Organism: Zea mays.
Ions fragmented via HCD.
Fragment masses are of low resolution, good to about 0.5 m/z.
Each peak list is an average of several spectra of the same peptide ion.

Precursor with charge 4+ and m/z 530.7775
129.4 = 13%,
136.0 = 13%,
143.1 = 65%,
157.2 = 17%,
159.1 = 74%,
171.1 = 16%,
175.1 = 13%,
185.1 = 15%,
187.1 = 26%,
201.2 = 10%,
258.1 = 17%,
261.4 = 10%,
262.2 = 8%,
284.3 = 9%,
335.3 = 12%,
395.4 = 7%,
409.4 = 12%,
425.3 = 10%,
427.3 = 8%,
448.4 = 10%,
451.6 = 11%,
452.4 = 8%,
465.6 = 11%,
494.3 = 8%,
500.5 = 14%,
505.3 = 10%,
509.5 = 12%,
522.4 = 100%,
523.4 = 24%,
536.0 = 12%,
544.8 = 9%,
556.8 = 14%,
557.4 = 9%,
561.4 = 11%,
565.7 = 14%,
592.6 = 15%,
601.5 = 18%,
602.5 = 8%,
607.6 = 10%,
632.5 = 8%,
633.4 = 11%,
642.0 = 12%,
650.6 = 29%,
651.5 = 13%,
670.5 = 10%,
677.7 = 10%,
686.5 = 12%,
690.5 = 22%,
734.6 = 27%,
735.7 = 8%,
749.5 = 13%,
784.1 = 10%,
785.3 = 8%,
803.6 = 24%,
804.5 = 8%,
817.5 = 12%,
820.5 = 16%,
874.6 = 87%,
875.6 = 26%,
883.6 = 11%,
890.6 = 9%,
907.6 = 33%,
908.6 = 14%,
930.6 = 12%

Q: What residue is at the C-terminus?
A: Arginine [R].

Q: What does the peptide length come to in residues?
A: It has 20 residues.

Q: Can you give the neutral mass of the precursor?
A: The m/z less the proton mass (1.00728), all multiplied by 4, is 2119.081 Da.

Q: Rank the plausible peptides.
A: GLLADGLHADHLSAVQPYSR - firm

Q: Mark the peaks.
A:
- 522.4: y4
- 874.6: y16-H2O++
- 143.1: a2
- 907.6: y8
- 523.4: y4 iso1
- 157.2: y1-H2O
- 171.1: b2
- 820.5: y7
- 908.6: y8 iso1
- 175.1: y1
- 749.5: y6
- 686.5: b14++
- 633.4: y5-NH3
- 883.6: y16++
- 607.6: b12++
- 505.3: y4-NH3
- 425.3: y3
- 284.3: b3
- 632.5: y5-H2O

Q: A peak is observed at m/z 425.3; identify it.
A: m/z 425.3: y3, the last 3 residues (YSR), charge 1+.